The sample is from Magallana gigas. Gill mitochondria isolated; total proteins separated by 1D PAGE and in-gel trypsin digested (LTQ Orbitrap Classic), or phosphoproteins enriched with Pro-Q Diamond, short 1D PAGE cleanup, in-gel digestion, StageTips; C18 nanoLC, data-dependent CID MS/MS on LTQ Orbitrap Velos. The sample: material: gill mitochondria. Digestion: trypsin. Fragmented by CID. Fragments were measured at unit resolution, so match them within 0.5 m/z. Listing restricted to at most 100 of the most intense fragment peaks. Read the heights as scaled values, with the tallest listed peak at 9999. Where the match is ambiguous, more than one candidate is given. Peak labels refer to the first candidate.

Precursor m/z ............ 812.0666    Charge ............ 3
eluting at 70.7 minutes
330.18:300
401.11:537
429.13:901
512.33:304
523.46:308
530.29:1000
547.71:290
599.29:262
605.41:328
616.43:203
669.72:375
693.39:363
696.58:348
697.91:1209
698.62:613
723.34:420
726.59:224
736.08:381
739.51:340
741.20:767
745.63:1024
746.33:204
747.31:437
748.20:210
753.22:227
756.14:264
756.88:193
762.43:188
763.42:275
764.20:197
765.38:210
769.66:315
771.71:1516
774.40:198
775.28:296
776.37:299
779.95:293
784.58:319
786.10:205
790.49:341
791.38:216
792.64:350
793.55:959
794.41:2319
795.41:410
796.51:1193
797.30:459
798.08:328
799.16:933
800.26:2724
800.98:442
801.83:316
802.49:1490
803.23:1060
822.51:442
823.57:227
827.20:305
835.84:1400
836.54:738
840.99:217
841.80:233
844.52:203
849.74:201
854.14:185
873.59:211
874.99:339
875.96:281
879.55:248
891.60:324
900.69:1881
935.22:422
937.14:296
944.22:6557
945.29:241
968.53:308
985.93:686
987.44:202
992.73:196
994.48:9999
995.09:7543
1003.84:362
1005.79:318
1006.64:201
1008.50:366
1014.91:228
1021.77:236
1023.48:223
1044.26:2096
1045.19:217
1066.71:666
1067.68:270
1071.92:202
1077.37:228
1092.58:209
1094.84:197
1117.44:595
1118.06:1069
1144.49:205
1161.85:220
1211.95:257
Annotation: y5 at 616.43, y12++ at 697.91, y13++ +F at 771.71, y14++ +E at 835.84, y15++ +E at 900.69, y16++ +S at 944.22, y17++ +T at 994.48, y18++ +V at 1044.26, y19+++ +F at 745.63, b4-H2O at 429.13, b5-H2O at 530.29
Leading candidate: EAFVTSEEFGQDLEHVEVLQK
How sure: almost certain
Molecular formula: C108H164N26O38; Explained intensity: 39%; Neutral mass: 2433.178 Da; Order not fixed by the main ion series: E1-A2, G10-V16, E17-K21